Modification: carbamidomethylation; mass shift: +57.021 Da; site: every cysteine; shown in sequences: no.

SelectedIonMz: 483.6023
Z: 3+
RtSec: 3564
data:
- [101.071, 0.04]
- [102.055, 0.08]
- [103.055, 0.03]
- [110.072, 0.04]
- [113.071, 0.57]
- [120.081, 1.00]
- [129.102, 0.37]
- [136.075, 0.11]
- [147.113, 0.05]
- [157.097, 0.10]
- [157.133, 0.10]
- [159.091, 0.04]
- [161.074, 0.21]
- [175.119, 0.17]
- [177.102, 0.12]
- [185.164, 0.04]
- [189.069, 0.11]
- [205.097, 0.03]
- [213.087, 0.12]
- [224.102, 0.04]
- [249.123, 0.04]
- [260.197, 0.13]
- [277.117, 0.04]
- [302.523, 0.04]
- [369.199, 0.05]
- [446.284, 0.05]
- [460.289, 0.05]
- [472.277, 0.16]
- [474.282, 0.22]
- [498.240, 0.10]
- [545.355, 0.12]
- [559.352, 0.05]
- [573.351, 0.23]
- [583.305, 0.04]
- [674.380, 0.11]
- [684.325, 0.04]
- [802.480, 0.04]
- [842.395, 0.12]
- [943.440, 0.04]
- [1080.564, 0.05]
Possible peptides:
1) RVFAVFEQPDLK (probable)
Mods: none | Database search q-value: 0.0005 | Observed mass: 1447.785 Da
Explained peaks:
y1 147.11
y2 260.20
y4 472.28
b4 474.28
b5 573.35
y1-H2O 129.10
y5-NH3 583.31
b2-NH3++ 120.08
a4 446.28
a5 545.36
imm Q 101.07
imm E 102.06
Probable second peptide in the scan: GMLGFTGTWEGHR (3+, m/z 483.56): y1 175.12, b2 189.07, y3 369.20, y4 498.24, y5 684.33, y7 842.40, y8 943.44

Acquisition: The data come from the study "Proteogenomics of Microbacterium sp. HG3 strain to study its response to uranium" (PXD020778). This one is from Microbacterium sp. The enzyme used for digestion was trypsin. The measurements were made on Q Exactive HF.